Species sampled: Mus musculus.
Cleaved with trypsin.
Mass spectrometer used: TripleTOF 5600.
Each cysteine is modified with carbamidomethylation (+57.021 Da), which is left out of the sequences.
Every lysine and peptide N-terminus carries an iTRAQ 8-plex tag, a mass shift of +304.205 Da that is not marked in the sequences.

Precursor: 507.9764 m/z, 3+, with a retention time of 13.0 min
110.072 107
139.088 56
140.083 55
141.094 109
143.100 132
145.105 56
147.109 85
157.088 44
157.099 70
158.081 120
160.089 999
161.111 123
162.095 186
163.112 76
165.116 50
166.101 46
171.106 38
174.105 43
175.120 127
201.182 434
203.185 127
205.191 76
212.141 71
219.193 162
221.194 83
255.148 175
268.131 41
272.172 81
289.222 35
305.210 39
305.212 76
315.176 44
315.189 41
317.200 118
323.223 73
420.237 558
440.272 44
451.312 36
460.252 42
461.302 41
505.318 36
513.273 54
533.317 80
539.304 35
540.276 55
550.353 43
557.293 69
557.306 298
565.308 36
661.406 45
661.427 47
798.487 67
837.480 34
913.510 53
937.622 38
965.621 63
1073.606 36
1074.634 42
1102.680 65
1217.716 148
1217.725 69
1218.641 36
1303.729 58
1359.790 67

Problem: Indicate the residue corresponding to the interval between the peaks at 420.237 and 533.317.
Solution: gap=113.080; residue=leucine or isoleucine (L/I); residue mass=113.084

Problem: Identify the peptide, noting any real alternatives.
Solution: DLKPSTPR
Estimated confidence: 99%

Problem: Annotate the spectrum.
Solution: 175.120 is y1, 255.148 is y2-NH3, 272.172 is y2, 305.212 is cleaved tag, 420.237 is b1, 460.252 is y4, 533.317 is b2, 539.304 is y5-H2O, 540.276 is y5-NH3, 557.306 is y5, 937.622 is a3, 965.621 is b3, 1102.680 is y7

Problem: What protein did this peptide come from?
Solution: Nucleophosmin (Npm1, Q61937), residues 212 to 219.

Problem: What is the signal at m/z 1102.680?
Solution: The annotation at m/z 1102.680 is y7, which stands for the last 7 residues (LKPSTPR), charge 1+.

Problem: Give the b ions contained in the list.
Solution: b1, b2 and b3.

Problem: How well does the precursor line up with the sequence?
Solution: m/z (calc) = 507.9785; error = -4.1 ppm.